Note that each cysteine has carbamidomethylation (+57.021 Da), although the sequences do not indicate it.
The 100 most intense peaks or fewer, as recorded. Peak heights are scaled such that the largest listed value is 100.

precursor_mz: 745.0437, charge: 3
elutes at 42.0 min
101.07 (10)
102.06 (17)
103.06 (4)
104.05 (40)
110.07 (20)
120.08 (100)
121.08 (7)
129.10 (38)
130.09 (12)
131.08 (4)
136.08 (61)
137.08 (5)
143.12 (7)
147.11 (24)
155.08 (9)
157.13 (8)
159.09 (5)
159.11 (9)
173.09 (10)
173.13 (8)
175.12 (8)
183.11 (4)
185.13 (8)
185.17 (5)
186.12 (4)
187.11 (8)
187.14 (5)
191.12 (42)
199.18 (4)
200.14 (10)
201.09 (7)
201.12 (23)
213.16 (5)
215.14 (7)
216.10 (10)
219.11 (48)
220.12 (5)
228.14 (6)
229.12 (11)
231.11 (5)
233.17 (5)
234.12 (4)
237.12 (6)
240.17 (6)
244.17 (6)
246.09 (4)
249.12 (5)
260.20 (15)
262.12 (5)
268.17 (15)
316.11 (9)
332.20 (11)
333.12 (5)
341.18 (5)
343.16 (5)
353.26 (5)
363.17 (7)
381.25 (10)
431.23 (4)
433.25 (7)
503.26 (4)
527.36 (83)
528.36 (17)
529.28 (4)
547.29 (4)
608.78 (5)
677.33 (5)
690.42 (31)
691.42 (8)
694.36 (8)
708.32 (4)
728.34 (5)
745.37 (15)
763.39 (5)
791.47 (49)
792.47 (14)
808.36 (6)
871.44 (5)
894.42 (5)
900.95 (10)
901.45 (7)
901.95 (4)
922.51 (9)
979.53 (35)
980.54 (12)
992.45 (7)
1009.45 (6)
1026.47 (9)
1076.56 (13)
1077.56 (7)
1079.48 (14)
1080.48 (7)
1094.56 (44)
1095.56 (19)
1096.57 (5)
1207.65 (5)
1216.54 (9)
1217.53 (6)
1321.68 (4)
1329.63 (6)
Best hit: AFITNFSMIIDGMTYPGIIK picked at isotope +1 (prob. 0.90)
Modified residues: none; Elemental formula: C104H162N22O28S2; Calculated mass: 2231.1370 Da; Intensity explained: 71%; Cleavages seen: 15 of 19; From protein: Inter-alpha-trypsin inhibitor heavy chain H4 (ITIH4, Q14624); Taxon: Homo sapiens; Observed mass: 2232.109 Da (M+1 peak); Residues the ladder does not order: A1-F2, S7-I9, P16-G17
Explained peaks: 104.05: imm(M) | 120.08: imm(F) | 121.08: imm(F) 13C | 129.10: y1-H2O | 130.09: y1-NH3 | 136.08: imm(Y) | 137.08: imm(Y) 13C | 147.11: y1 | 155.08: internal PG | 187.14: y3 2+ | 191.12: a2 | 201.12: internal ID-CO | 215.14: internal IT | 216.10: internal TN | 219.11: b2 | 220.12: b2 13C | 229.12: internal ID | 234.12: internal NF-CO | 260.20: y2 | 262.12: internal NF | 268.17: internal PGI | 332.20: b3 | 363.17: internal TNF | 381.25: internal PGII | 431.23: internal YPGI | 433.25: b4 | 527.36: y5 | 528.36: y5 13C | 529.28: b5-H2O | 547.29: b5 | 677.33: b6-NH3 | 690.42: y6 | 691.42: y6 13C | 694.36: b6 | 763.39: b7-H2O | 791.47: y7 | 792.47: y7 13C | 894.42: b8-H2O | 922.51: y8 | 979.53: y9 | 980.54: y9 13C | 1076.56: y10-H2O | 1077.56: y10-H2O 13C | 1094.56: y10 | 1095.56: y10 13C | 1096.57: y10 13C2 | 1207.65: y11

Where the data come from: Sampled organism(s): Homo sapiens. Experimental condition: material: blood plasma; clinical group: obesity; extract: undepleted plasma digest. Protease used: trypsin. MS2 fragmentation method: HCD.